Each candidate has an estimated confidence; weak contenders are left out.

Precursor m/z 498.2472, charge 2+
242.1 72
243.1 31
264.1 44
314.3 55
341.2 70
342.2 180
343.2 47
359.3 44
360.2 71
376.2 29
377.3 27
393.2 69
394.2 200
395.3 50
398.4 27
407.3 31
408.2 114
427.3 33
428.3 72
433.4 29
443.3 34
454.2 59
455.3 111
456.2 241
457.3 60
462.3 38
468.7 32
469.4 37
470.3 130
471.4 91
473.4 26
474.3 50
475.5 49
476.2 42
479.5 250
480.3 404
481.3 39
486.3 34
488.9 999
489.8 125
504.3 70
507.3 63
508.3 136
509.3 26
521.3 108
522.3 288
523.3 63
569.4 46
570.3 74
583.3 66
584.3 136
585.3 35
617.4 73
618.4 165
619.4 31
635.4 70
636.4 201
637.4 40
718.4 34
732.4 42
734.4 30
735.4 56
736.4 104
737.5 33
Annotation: none
Sequence: none found
Neutral mass: 994.480 Da

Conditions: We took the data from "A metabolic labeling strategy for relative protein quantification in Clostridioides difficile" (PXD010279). Species sampled: Clostridioides difficile 630. The sample: strain: 630Δerm; material: cells; extract: cytosolic protein fraction; medium: brain heart infusion (BHI) complex medium; time: late exponential phase; internal standard: 15N-labelled cells grown on 15N-CDCM. Proteins were proteolysed with trypsin. Run on LTQ Orbitrap Velos, fragmented with CID. Fragment tolerance: 0.5 m/z.